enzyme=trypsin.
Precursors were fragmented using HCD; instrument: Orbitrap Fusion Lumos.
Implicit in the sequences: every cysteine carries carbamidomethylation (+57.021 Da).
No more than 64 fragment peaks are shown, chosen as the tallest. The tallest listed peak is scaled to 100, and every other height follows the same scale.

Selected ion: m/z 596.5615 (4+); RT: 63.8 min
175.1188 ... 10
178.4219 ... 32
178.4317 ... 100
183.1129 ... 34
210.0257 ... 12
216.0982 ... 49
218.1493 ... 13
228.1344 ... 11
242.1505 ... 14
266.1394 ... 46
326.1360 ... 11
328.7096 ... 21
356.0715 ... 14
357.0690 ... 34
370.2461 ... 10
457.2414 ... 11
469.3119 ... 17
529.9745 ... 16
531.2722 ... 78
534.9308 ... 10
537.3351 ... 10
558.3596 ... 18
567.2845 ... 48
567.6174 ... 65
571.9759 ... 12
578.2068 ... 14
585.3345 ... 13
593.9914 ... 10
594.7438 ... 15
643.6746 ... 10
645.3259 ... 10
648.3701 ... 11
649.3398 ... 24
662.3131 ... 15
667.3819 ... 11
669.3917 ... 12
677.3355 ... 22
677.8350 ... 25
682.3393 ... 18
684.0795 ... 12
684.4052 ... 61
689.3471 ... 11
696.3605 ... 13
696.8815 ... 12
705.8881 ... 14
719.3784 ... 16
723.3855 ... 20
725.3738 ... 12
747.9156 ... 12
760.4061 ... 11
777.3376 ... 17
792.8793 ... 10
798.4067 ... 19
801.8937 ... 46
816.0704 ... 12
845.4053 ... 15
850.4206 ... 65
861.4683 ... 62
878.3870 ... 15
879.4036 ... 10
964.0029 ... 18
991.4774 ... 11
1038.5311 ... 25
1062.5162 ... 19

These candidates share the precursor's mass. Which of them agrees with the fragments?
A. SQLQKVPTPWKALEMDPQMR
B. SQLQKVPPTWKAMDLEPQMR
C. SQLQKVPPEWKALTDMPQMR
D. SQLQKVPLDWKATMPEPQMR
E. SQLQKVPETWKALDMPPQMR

Candidate C: SQLQKVPPEWKALTDMPQMR.

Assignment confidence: confident, 99%
Fragment ions: y1 = 175.1188 | y4 = 531.2722 | y4²⁺ = 266.1394 | y5 = 662.3131 | y6 = 777.3376 | y7 = 878.3870 | y8 = 991.4774 | y9 = 1062.5162 | y13²⁺ = 801.8937 | y13³⁺ = 534.9308 | y14²⁺ = 850.4206 | y14³⁺ = 567.2845 | y16²⁺ = 964.0029 | y18³⁺ = 723.3855 | b2 = 216.0982 | b4 = 457.2414 | b5 = 585.3345 | b6 = 684.4052 | b12²⁺ = 696.8815 | b15²⁺ = 861.4683 | b6-NH3 = 667.3819 | internal QL = 242.1505 | internal LQK = 370.2461 | internal LQKV = 469.3119 | y14³⁺ isotope = 567.6174